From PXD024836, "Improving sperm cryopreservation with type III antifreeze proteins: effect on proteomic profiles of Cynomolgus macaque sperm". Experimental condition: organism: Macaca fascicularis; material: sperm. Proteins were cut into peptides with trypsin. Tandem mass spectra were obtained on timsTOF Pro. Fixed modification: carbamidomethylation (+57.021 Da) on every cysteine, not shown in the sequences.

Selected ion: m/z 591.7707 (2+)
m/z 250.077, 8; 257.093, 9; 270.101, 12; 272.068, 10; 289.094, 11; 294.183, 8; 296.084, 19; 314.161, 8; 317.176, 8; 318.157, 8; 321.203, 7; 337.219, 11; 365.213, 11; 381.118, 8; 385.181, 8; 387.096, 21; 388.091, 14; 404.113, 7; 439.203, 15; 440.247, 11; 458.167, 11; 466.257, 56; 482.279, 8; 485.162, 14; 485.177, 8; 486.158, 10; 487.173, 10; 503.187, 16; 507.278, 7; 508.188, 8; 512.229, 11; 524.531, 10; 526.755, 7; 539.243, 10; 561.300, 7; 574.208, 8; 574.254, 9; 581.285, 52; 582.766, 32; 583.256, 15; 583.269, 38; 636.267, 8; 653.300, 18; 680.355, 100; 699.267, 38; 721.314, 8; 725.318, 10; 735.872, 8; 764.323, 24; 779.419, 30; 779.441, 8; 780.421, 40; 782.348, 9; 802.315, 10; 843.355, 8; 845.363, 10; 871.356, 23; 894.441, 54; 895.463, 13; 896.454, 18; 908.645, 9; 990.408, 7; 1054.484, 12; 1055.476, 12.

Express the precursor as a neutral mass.
Computed: 1181.527 Da. Method: (m/z − 1.00728) × 2.

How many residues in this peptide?
It contains 10 residues.

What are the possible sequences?
QCDVVDTAFK, 0.99

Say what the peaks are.
272.07 [b2-NH3], 289.09 [b2], 294.18 [y2], 365.21 [y3], 387.10 [b3-NH3], 404.11 [b3], 466.26 [y4], 485.18 [b4-H2O], 486.16 [b4-NH3], 503.19 [b4], 581.29 [y5], 582.77 [prec-H2O²⁺], 583.27 [prec-NH3²⁺], 680.36 [y6], 699.27 [b6-H2O], 779.42 [y7], 871.36 [b8-H2O], 894.44 [y8], 1054.48 [y9]

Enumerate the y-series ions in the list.
y2, y3, y4, y5, y6, y7, y8 and y9.